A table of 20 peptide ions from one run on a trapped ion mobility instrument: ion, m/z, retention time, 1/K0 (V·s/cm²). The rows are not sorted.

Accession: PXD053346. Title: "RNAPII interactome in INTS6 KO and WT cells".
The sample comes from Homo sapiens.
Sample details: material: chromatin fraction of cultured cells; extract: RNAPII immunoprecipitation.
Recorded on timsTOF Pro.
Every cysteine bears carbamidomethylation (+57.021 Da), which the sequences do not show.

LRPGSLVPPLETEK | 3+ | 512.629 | 23.8 min | 0.776
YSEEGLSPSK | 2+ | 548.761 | 11.7 min | 0.839
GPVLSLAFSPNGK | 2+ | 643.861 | 30.6 min | 0.914
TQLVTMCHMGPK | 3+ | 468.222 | 17.0 min | 0.757
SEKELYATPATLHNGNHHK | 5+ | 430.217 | 9.5 min | 0.757
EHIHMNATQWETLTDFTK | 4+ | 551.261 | 29.6 min | 0.835
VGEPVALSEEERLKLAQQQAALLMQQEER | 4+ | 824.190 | 33.2 min | 1.031
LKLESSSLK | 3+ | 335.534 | 13.2 min | 0.683
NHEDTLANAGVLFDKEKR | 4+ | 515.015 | 19.5 min | 0.814
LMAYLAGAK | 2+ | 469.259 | 21.2 min | 0.783
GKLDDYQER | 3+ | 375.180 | 8.6 min | 0.687
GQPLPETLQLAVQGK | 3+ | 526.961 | 31.1 min | 0.766
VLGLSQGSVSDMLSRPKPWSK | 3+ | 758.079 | 29.5 min | 0.961
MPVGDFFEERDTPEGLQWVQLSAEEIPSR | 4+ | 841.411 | 41.8 min | 1.037
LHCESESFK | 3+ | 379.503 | 8.4 min | 0.739
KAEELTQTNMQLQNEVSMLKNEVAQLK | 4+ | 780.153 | 38.1 min | 0.973
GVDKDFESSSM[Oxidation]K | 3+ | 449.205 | 9.2 min | 0.745
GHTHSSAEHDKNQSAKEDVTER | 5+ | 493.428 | 4.0 min | 0.760
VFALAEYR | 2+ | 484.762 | 25.1 min | 0.829
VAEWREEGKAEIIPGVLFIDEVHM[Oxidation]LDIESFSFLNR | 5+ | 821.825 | 42.8 min | 1.051